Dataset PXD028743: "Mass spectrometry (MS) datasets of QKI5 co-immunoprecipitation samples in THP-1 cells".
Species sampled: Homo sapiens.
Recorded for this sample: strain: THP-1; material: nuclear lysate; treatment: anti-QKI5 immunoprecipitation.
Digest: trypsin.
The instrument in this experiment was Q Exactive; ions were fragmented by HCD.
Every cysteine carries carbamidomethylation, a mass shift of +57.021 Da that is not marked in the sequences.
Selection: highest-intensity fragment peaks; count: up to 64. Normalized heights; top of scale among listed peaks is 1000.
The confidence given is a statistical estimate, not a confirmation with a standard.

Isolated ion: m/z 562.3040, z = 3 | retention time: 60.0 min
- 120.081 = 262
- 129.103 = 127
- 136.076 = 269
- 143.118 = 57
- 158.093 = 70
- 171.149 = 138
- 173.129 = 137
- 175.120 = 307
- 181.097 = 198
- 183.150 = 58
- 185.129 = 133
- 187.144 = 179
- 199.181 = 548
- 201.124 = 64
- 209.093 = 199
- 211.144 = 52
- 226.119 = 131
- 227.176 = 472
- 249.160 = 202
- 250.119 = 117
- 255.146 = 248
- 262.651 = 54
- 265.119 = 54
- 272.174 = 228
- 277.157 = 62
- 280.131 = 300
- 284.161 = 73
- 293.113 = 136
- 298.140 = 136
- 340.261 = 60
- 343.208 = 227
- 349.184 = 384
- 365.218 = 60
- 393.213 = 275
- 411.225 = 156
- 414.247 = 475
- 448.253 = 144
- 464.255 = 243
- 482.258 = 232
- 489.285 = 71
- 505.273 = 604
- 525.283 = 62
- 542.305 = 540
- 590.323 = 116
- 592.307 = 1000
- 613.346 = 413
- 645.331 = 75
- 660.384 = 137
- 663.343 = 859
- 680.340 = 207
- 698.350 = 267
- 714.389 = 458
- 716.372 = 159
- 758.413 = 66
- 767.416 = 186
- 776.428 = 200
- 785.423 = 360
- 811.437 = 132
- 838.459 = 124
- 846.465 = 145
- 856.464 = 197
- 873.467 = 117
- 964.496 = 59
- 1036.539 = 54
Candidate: (ac)-SPALAFSLAATAQAAPR, fairly confident
Modified residues: acetylation on the N-terminus
Elemental formula: C75H121N21O23
Share of listed intensity explained: 50%
Neutral mass: 1683.890 Da
Matched peaks:
- 120.081 = 262 <imm(F)>
- 129.103 = 127 <?>
- 136.076 = 269 <?>
- 143.118 = 57 <?>
- 158.093 = 70 <y1-NH3>
- 171.149 = 138 <?>
- 173.129 = 137 <SL-CO internal>
- 175.120 = 307 <y1>
- 181.097 = 198 <?>
- 183.150 = 58 <?>
- 185.129 = 133 <AL internal>
- 187.144 = 179 <?>
- 199.181 = 548 <?>
- 201.124 = 64 <SL internal>
- 209.093 = 199 <b2-H2O>
- 211.144 = 52 <?>
- 226.119 = 131 <?>
- 227.176 = 472 <?>
- 249.160 = 202 <?>
- 250.119 = 117 <?>
- 255.146 = 248 <y2-NH3>
- 262.651 = 54 <?>
- 265.119 = 54 <?>
- 272.174 = 228 <y2>
- 277.157 = 62 <?>
- 280.131 = 300 <b3-H2O>
- 284.161 = 73 <?>
- 293.113 = 136 <?>
- 298.140 = 136 <b3>
- 340.261 = 60 <?>
- 343.208 = 227 <y3>
- 349.184 = 384 <y7-NH3^2>
- 365.218 = 60 <?>
- 393.213 = 275 <y8^2>
- 411.225 = 156 <b4>
- 414.247 = 475 <y4>
- 448.253 = 144 <?>
- 464.255 = 243 <b5-H2O>
- 482.258 = 232 <b5>
- 489.285 = 71 <?>
- 505.273 = 604 <?>
- 525.283 = 62 <y5-NH3>
- 542.305 = 540 <y5>
- 590.323 = 116 <?>
- 592.307 = 1000 <?>
- 613.346 = 413 <y6>
- 645.331 = 75 <?>
- 660.384 = 137 <?>
- 663.343 = 859 <?>
- 680.340 = 207 <?>
- 698.350 = 267 <b7-H2O>
- 714.389 = 458 <y7>
- 716.372 = 159 <b7>
- 758.413 = 66 <?>
- 767.416 = 186 <y8-H2O>
- 776.428 = 200 <?>
- 785.423 = 360 <y8>
- 811.437 = 132 <b8-H2O>
- 838.459 = 124 <y9-H2O>
- 846.465 = 145 <?>
- 856.464 = 197 <y9>
- 873.467 = 117 <?>
- 964.496 = 59 <?>
- 1036.539 = 54 <?>